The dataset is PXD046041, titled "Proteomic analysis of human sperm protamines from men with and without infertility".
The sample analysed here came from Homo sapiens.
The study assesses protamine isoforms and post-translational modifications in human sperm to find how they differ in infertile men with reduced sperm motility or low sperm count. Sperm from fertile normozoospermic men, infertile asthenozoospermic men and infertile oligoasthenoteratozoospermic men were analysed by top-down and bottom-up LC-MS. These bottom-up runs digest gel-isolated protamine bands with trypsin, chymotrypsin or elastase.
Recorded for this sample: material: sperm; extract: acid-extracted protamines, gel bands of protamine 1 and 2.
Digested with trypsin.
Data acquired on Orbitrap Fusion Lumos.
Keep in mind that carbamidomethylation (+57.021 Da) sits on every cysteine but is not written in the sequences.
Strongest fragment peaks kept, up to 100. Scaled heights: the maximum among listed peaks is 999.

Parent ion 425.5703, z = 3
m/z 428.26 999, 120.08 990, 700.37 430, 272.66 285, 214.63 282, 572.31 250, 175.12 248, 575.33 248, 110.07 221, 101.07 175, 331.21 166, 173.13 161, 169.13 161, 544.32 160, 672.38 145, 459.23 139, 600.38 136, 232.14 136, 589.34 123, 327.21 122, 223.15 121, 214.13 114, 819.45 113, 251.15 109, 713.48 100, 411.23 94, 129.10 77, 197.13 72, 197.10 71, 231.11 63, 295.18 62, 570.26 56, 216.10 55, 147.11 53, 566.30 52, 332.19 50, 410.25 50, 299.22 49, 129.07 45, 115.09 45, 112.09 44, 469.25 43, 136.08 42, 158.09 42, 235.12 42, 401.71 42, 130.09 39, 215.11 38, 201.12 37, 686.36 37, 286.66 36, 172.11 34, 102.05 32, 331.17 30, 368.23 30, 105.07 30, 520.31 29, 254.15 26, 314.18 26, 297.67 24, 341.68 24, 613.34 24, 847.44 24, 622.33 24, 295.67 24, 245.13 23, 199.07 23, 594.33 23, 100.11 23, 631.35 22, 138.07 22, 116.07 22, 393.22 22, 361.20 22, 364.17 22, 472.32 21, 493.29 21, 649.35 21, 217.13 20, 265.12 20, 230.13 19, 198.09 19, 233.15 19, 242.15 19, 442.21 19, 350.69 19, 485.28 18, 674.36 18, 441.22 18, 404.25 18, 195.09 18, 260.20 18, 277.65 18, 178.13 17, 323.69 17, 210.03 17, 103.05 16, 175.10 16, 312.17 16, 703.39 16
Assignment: SSRAGLQFPVGR
Assignment confidence: almost certain, 99%
Mods: none
Formula: C55H91N19O16
Monoisotopic mass: 1273.6891 Da
Error: -0.0 ppm
Share of listed intensity explained: 64%
Bond coverage: 9 of 11
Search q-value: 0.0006
Observed mass: 1273.689 Da
Annotation:
101.07: imm Q
112.09: imm R-NH3
120.08: imm F
129.07: AG internal
158.09: y1-NH3
169.13: PV-CO internal
175.12: y1
197.13: PV internal
214.13: y2-H2O
214.63: y4 2+
215.11: y2-NH3
217.13: FP-CO internal
232.14: y2
242.15: LQ internal
245.13: FP internal
254.15: PVG internal
277.65: b6-H2O 2+
286.66: b6 2+
314.18: y3-NH3
331.17: b3
331.21: y3
341.68: b7-H2O 2+
350.69: b7 2+
410.25: y4-H2O
411.23: y4-NH3
428.26: y4
441.22: b5-H2O
459.23: b5
544.32: a6
572.31: b6
575.33: y5
594.33: y11 2+
672.38: a7
686.36: y6-NH3
700.37: b7
703.39: y6
819.45: a8
847.44: b8